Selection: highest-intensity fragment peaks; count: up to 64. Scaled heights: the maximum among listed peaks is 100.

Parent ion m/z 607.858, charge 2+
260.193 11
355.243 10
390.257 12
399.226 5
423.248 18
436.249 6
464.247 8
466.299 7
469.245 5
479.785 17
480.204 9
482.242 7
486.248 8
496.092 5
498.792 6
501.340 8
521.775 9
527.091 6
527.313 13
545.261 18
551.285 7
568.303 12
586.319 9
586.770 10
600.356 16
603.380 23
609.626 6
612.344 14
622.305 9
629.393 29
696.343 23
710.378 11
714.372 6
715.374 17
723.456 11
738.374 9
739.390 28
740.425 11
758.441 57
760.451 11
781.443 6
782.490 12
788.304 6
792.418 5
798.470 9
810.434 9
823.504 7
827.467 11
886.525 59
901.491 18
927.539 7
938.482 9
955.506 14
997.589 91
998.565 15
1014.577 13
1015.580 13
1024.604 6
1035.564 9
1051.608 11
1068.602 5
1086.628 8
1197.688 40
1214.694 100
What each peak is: y2+ +LK (260.193); y4+ +LQ (501.340); y5+ +Q (629.393); y6+ +E (758.441); y7+ +K (886.525); y8+ +Q (1014.577); b5+ (586.319); b6+ +Q (714.372); b7+ +L (827.467); b8+ +Q (955.506); b9+ +L (1068.602); y6-H2O+ (740.425); y8-H2O++ (498.792); b5-H2O+ (568.303); b7-NH3+ (810.434); b8-NH3+ (938.482); precursor+ (1214.694); y8+ iso1 (1015.580)
Peptide candidates:
1. SLQKEQLQLK (99%)
PTMs: none | Intensity explained: 39% | Backbone bonds with an ion: 8 of 9 | Protein: Tripartite motif-containing protein 29 (TRIM29, Q14134) | Neutral mass: 1213.701 Da

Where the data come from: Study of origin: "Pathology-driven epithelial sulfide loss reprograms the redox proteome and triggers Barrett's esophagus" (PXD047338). The sample analysed here came from Homo sapiens. The study examines protein persulfidation and total proteome changes in esophageal epithelium across healthy squamous, reflux-exposed (GERD) and metaplastic (Barrett's esophagus) tissue from patients. Experimental models altering hydrogen sulfide levels are also used. Recorded for this sample: material: esophageal biopsy. Proteins were proteolysed with trypsin. The experiment used timsTOF Pro 2 as its mass spectrometer.